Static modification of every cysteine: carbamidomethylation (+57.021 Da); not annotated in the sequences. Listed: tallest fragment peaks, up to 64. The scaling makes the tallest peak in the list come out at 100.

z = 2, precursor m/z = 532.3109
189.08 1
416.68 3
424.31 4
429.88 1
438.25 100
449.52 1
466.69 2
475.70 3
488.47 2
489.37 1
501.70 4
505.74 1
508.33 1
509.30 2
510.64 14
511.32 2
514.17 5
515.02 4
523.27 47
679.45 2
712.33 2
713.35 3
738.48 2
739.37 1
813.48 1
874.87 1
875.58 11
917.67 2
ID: STPVK(+43.01)VYVK - 0.80 / STPVKVYVK(+43.01) - 0.10
Localization is not certain.
Protein match: 2,3,4,5-tetrahydropyridine-2,6-dicarboxylate N-acetyltransferase (dapH, O34981); Location: 19-27
Identified fragments (best match): y7^2+ = 438.25; precursor-H2O^2+ = 523.27; y7 = 875.58

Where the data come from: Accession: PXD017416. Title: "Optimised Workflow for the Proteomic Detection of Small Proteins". Sample species: Bacillus subtilis subsp. subtilis str. 168. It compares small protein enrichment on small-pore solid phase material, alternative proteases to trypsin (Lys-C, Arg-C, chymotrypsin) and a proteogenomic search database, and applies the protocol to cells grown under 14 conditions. Sample conditions: strain: 168 trp+; material: cells; extract: Lys-C digest; method: LTQ Orbitrap Elite, CID. enzyme=trypsin. Note that fragmentation was by CID. The fragment scans are low resolution (about ±0.5 m/z).